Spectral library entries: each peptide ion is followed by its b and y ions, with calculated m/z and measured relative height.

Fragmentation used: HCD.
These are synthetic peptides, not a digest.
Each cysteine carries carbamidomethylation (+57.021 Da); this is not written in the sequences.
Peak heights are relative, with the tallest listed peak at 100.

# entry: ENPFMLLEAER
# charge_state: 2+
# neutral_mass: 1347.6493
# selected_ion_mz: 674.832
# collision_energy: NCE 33
m/z;relative abundance [%];ion
861.45;100;y7
730.41;87;y6
617.33;76;y5
1105.57;64;y9
553.29;44;y9++
504.24;41;y4
1008.52;41;y8
244.09;29;b2
375.20;24;y3
175.12;20;y1
488.21;6;b4
304.16;5;y2
341.15;5;b3
732.34;2;b6
619.25;2;b5
431.23;1;y7++
$$$$

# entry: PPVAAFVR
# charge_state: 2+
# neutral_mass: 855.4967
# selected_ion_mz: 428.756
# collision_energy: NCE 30
m/z;relative abundance [%];ion
759.45;100;y7
563.33;83;y5
380.23;83;y7++
662.40;44;y6
492.29;17;y4
175.12;14;y1
294.18;5;b3
195.11;5;b2
421.26;4;y3
583.32;4;b6
365.22;4;b4
274.19;2;y2
436.26;2;b5
682.39;1;b7
331.70;1;y6++
$$$$

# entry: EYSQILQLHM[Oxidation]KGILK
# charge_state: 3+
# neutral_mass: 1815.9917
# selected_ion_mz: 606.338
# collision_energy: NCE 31
m/z;relative abundance [%];ion
598.86;100;y10++
655.40;88;y11++
762.95;80;y13++
542.32;20;y9++
147.11;19;y1
719.43;19;y12++
260.20;17;y2
478.29;15;y8++
955.58;15;y8
842.49;15;y7
293.11;12;b2
430.30;8;y4
705.43;8;y6
421.75;8;y7++
1083.63;7;y9
558.40;6;y5
844.48;6;y14++
1196.72;4;y10
373.28;2;y3
353.22;1;y6++
508.20;1;b4
$$$$

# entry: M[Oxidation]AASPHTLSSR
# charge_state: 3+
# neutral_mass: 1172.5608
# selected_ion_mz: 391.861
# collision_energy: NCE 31
m/z;relative abundance [%];ion
563.31;100;y5
462.27;66;y4
349.18;47;y3
399.22;34;y7++
350.69;31;y6++
700.37;27;y6
175.12;14;y1
797.43;10;y7
478.25;8;y9++
219.08;7;b2
513.77;7;y10++
442.73;6;y8++
262.15;6;y2
290.12;4;b3
377.15;2;b4
884.46;2;y8
306.13;1;b6++
282.16;1;y5++
$$$$

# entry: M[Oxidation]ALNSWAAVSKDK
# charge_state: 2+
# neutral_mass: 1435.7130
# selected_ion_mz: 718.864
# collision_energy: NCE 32
m/z;relative abundance [%];ion
219.08;100;b2
718.41;99;y7
1105.56;94;y10
332.16;89;b3
477.27;84;y4
991.52;55;y9
647.37;46;y6
904.49;40;y8
1218.65;36;y11
576.34;31;y5
262.14;31;y2
390.23;19;y3
609.83;16;y11++
446.21;11;b4
533.24;10;b5
147.11;10;y1
1289.68;8;y12
553.29;5;y10++
645.35;4;y12++
960.46;4;b9
496.26;3;y9++
861.39;2;b8
790.36;2;b7
$$$$

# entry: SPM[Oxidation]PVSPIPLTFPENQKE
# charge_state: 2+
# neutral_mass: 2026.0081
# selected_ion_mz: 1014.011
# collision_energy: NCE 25
m/z;relative abundance [%];ion
744.35;100;y6
1202.61;75;y10
528.25;48;b5
1412.74;47;y12
825.42;41;b8
922.47;40;b9
1499.77;26;y13
891.42;26;y7
615.28;23;b6
332.13;21;b3
1695.90;20;y15
1283.67;17;b12
276.16;17;y2
848.45;16;y15++
992.47;16;y8
518.26;13;y4
185.09;10;b2
970.50;7;y17++
429.18;7;b4
$$$$

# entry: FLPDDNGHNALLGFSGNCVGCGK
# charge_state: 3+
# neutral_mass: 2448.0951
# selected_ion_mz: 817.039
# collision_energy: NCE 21
m/z;relative abundance [%];ion
1094.98;100;y21++
261.16;31;b2
938.38;23;y9
1142.47;22;y11
851.35;19;y8
597.78;15;b11++
421.19;13;y4
682.83;12;b13++
756.37;9;b14++
654.32;8;b12++
799.88;8;b15++
571.74;8;y11++
543.23;7;y10++
1085.45;7;y10
1255.56;6;y12
204.13;6;y2
628.28;6;y12++
794.33;6;y7
469.69;6;y9++
520.25;5;y5
1194.55;5;b11
1307.64;4;b12
680.29;4;y6
541.24;4;b10++
885.42;4;b17++
1014.97;3;b19++
364.16;3;y3
1123.49;3;b21++
1364.66;3;b13
931.43;2;y18++
1046.45;2;y20++
988.94;2;y19++
965.43;2;b18++
684.82;2;y13++
1081.47;1;b10
1511.73;1;b14
828.39;1;b16++
426.18;1;y8++
1152.00;1;b22++
777.36;1;y15++
1043.48;1;b20++
397.67;1;y7++
147.11;1;y1
1151.52;1;y22++
1368.64;1;y13
473.24;1;b4
$$$$

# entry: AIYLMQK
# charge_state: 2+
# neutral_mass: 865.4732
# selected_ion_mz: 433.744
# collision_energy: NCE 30
m/z;relative abundance [%];ion
682.36;100;y5
406.21;49;y3
519.30;33;y4
147.11;29;y1
185.13;28;b2
275.17;25;y2
348.19;6;b3
795.44;4;y6
341.68;4;y5++
$$$$

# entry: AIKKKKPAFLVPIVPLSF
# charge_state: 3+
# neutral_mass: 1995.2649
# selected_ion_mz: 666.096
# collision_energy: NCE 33
m/z;relative abundance [%];ion
767.52;100;b14++
717.98;66;b13++
166.09;58;y1
253.12;56;y2
612.91;54;b11++
463.26;39;y4
661.44;29;b12++
1224.82;17;b11
872.58;10;b16++
563.38;6;b10++
816.04;6;b15++
185.13;4;b2
1434.96;3;b13
1125.75;2;b10
1534.02;2;b14
506.84;2;b9++
366.20;2;y3
$$$$

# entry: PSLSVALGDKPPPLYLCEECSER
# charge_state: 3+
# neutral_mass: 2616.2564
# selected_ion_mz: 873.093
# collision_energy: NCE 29
m/z;relative abundance [%];ion
825.37;100;y13++
975.44;59;y16++
1067.50;54;y18++
185.09;54;b2
969.34;52;y7
385.21;45;b4
1031.98;41;y17++
298.18;40;b3
555.31;34;b6
1649.73;33;y13
1082.42;30;y8
1552.68;27;y12
776.84;26;y12++
809.31;26;y6
1245.49;23;y9
484.28;19;b5
889.42;19;y14++
1117.04;18;y19++
668.40;17;b7
175.12;17;y1
728.32;16;y11++
768.43;16;b15++
680.27;16;y5
1455.62;15;y11
840.45;14;b9
551.22;12;y4
1217.09;12;y21++
968.54;11;b10
485.17;10;y7++
391.19;9;y3
1260.61;9;y22++
541.72;7;y8++
686.90;6;b14++
946.93;6;y15++
$$$$

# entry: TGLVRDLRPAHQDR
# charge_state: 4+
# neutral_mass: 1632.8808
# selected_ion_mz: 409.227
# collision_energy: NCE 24
m/z;relative abundance [%];ion
331.52;100;y8+++
511.62;41;y13+++
642.36;19;b6
492.61;15;y12+++
418.20;6;y3
496.77;6;y8++
454.92;6;y11+++
406.24;5;b11+++
540.32;2;b10++
159.08;2;b2
608.85;2;b11++
175.12;2;y1
487.26;1;b13+++
290.15;1;y2
421.89;1;y10+++
209.61;1;y3++
448.92;1;b12+++
362.18;1;y6++
278.14;1;y4++
554.29;1;y9++
272.16;1;b3
440.23;1;y7++
369.86;1;y9+++
723.35;1;y6
264.17;1;b5++
456.27;1;b8++
$$$$

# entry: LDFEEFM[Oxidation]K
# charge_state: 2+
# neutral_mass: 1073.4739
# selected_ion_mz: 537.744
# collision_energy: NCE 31
m/z;relative abundance [%];ion
846.37;100;y6
229.12;99;b2
961.40;72;y7
570.26;59;y4
699.30;53;y5
441.22;42;y3
294.15;35;y2
423.69;19;y6++
147.11;14;y1
376.19;9;b3
505.23;3;b4
634.27;2;b5
781.34;1;b6
$$$$

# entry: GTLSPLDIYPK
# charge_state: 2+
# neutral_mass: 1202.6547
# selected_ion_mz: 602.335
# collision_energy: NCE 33
m/z;relative abundance [%];ion
845.48;100;y7
423.24;61;y7++
932.51;60;y8
244.17;48;y2
407.23;34;y3
635.34;24;y5
748.42;19;y6
520.31;17;y4
359.19;15;b4
159.08;14;b2
1045.59;11;y9
466.76;10;y8++
147.11;8;y1
272.16;6;b3
$$$$

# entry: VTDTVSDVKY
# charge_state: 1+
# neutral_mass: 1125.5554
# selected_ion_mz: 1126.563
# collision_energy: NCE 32
m/z;relative abundance [%];ion
417.20;100;b4
718.33;81;b7
310.18;59;y2
516.27;56;b5
611.30;48;y5
409.24;36;y3
201.12;34;b2
316.15;27;b3
817.39;26;b8
811.42;22;y7
524.27;17;y4
926.45;11;y8
710.37;9;y6
603.30;7;b6
$$$$